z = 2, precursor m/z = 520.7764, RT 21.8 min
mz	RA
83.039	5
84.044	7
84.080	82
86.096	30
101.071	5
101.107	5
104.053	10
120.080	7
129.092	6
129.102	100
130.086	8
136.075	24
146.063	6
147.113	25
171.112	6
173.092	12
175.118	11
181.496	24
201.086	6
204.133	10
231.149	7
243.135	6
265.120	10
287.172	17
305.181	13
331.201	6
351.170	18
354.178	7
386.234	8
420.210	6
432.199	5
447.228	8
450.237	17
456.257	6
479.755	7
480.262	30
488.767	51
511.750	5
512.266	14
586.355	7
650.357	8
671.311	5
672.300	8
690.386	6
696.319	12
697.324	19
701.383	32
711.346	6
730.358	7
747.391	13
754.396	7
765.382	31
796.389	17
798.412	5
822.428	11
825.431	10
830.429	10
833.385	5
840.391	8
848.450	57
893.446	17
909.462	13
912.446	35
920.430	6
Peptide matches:
- KFDSIVGM(ox)K, 99%
Modifications: oxidation on M8; Calculated mass: 1039.5372 Da; Precursor error: +1.0 ppm; Explained intensity: 51%; Cleavages seen: 6 of 8; Protein's organism: Toxoplasma gondii; Stretches of unproven order: S4-I5, G7-M8
Fragment annotation: 84.080 [immonium K-NH3]; 86.096 [immonium L/I]; 101.107 [a1]; 104.053 [immonium M]; 120.080 [immonium F]; 129.102 [y1-H2O]; 130.086 [y1-NH3]; 147.113 [y1]; 287.172 [y3-CH4SO]; 351.170 [y3]; 450.237 [y4]; 512.266 [precursor-NH3²⁺]; 586.355 [y6-CH4SO]; 650.357 [y6]; 690.386 [b6]; 701.383 [y7-CH4SO]; 765.382 [y7]; 848.450 [y8-CH4SO]; 912.446 [y8]

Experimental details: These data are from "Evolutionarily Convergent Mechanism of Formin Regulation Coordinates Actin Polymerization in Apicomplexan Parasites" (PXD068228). The sample analysed here came from Toxoplasma gondii ME49. Conditions of this sample: strain: ME49; extract: in-gel tryptic digest. Peptides were generated by digestion with trypsin. The mass spectrometer was Orbitrap Eclipse.